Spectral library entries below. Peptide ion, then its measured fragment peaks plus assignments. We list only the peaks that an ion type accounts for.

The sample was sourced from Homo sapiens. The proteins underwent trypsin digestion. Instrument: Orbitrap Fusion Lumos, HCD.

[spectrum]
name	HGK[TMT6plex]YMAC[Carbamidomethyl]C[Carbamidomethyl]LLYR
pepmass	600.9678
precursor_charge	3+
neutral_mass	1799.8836
110.071 100.0 immonium H; 133.043 4.8 immonium C(cam); 136.075 10.1 immonium Y;
158.092 5.9 y1-NH3; 167.092 7.3 a2; 175.118 26.7 y1;
195.087 29.9 b2; 230.170 42.0 intact tag; 267.669 5.7 b3-H2O++;
276.676 31.3 b3++; 321.070 4.9 int(C[Carbamidomethyl]C[Carbamidomethyl]); 321.156 6.6 y2-NH3;
338.183 6.0 y2; 358.208 25.0 b4++; 387.207 3.5 int(C[Carbamidomethyl]LL);
415.288 8.9 int(GK[TMT6plex]); 423.729 17.7 b5++; 434.154 6.3 int(C[Carbamidomethyl]C[Carbamidomethyl]L);
434.243 3.5 y3-NH3; 451.265 10.7 y3; 459.247 11.8 b6++;
539.262 8.3 b7++; 564.348 6.8 y4; 578.348 11.5 int(GK[TMT6plex]Y);
619.278 15.3 b8++; 675.822 6.5 b9++; 709.390 5.6 int(GK[TMT6plex]YM);
724.380 14.3 y5; 803.907 13.8 y10++; 832.420 67.8 y11++;
884.412 30.0 y6; 955.447 46.7 y7; 1086.487 23.8 y8;
1249.550 15.6 y9
Est. probability: 99%

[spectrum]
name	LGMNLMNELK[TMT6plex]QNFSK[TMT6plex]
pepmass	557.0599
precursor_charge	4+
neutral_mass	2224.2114
120.081 37.5 immonium F; 143.118 5.1 a2; 171.113 5.2 b2;
200.139 8.0 int(NL-CO); 226.083 7.6 int(NE-H2O); 228.134 5.2 int(NL);
230.171 53.9 intact tag; 244.093 6.7 int(NE); 246.091 8.4 int(MN);
303.113 9.0 int(GMN); 359.175 7.1 int(MNL); 376.277 38.5 y1;
399.169 4.7 b4-NH3; 416.197 16.5 b4; 463.308 100.0 y2;
471.348 7.0 int(LK[TMT6plex]); 486.322 7.9 int(K[TMT6plex]Q); 501.286 8.7 a5;
512.258 7.8 b5-NH3; 529.280 12.9 b5; 596.860 19.6 y6-NH3++;
605.372 37.8 y6++; 610.376 32.8 y3; 653.401 7.6 y7-NH3++;
661.914 13.4 y7++; 707.391 7.9 y4-NH3; 713.447 5.4 int(LK[TMT6plex]QN);
714.437 10.3 int(NELK[TMT6plex]); 717.922 8.6 y8-NH3++; 724.418 21.0 y4;
726.435 5.3 y8++; 747.431 5.3 int(K[TMT6plex]QNF); 774.943 11.9 y9-NH3++;
783.456 17.5 y9++; 835.453 8.5 y5-NH3; 840.466 5.4 y10-NH3++;
848.977 5.7 y10++; 852.476 9.6 y5; 886.376 7.1 b8-NH3;
903.406 6.0 b8
Est. probability: 99%

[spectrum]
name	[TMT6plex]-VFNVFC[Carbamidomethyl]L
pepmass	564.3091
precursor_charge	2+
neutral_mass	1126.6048
120.081 53.4 immonium F; 132.102 4.0 y1; 133.043 18.7 immonium C(cam);
230.170 11.6 intact tag; 262.119 1.4 int(FN); 274.122 13.7 y2-H2O;
280.111 1.3 int(FC[Carbamidomethyl]-CO); 292.133 25.9 y2; 301.244 7.1 a1;
308.107 4.5 int(FC[Carbamidomethyl]); 329.239 17.1 b1; 448.314 1.5 a2;
476.308 14.9 b2; 562.355 8.2 a3; 590.350 100.0 b3;
661.424 34.4 a4; 689.419 92.2 b4; 808.492 11.4 a5;
819.457 1.0 b5-NH3; 836.487 28.9 b5; 968.524 2.4 a6;
996.513 1.8 b6
Est. probability: 99%

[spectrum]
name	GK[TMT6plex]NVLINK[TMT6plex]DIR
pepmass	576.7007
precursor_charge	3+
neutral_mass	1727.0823
158.092 3.0 y1-NH3; 175.119 21.3 y1; 230.170 17.6 intact tag;
271.176 5.3 y2-NH3; 288.203 100.0 y2; 415.287 8.3 b2;
501.331 1.9 a3; 529.329 16.8 b3; 571.030 2.7 precursor-NH3+++;
587.335 4.5 int(NK[TMT6plex]D); 600.401 5.2 a4; 628.397 8.1 b4;
663.438 2.7 b8++; 663.940 3.0 b8++ M+1; 700.419 5.0 int(INK[TMT6plex]D);
712.438 2.4 b9-NH3++; 712.942 2.7 b9-NH3++ M+1; 720.950 48.7 b9++;
741.480 8.6 b5; 854.563 3.4 b6; 857.500 3.2 y5-NH3;
874.526 3.6 y5; 970.584 2.8 y6-NH3; 987.616 4.1 y6;
1100.693 3.5 y7; 1101.696 3.6 y7 M+1
Est. probability: 99%

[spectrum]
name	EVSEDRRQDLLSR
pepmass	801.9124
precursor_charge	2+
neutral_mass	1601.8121
157.108 2.8 y1-H2O; 175.119 11.4 y1; 201.123 8.5 a2;
245.124 3.2 y2-NH3; 262.151 3.3 y2; 444.256 4.4 y7++;
488.319 31.2 y4; 513.299 5.1 y8-H2O++; 513.794 14.2 y8-NH3++;
522.307 26.5 y8++; 549.251 7.4 b9-H2O++; 558.258 8.3 b9++;
570.816 5.7 y9-H2O++; 571.305 3.4 y9-NH3++; 579.819 3.4 y9++;
586.320 2.9 y5-NH3; 603.347 3.8 y5; 671.340 1.9 b11++;
705.852 8.5 b12-H2O++; 714.374 2.5 y6-NH3; 714.856 25.3 b12++;
728.385 4.6 y12-H2O++; 728.878 2.3 y12-NH3++; 731.405 5.1 y6;
792.907 100.0 precursor-H2O++; 793.399 50.2 precursor-NH3++; 887.503 3.7 y7;
983.451 1.9 b8-NH3; 1097.494 5.0 b9-H2O; 1098.476 7.0 b9-NH3;
1115.500 3.3 b9; 1211.573 2.0 b10-NH3
Est. probability: 99%

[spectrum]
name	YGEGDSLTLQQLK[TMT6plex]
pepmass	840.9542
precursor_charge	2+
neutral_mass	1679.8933
136.075 33.0 immonium Y; 159.076 6.4 int(GE-CO); 187.071 9.9 int(GE);
221.091 16.6 b2; 230.170 64.1 intact tag; 244.092 11.3 int(GEG);
350.133 13.1 b3; 359.122 15.9 int(GEGD); 376.276 100.0 y1;
489.360 69.9 y2; 522.181 14.1 b5; 599.407 8.1 y3-H2O;
600.392 20.6 y3-NH3; 617.419 80.3 y3; 728.450 39.5 y4-NH3;
745.476 88.9 y4; 858.562 79.0 y5; 959.607 92.8 y6;
1072.688 32.9 y7; 1159.720 20.0 y8; 1274.762 9.5 y9
Est. probability: 99%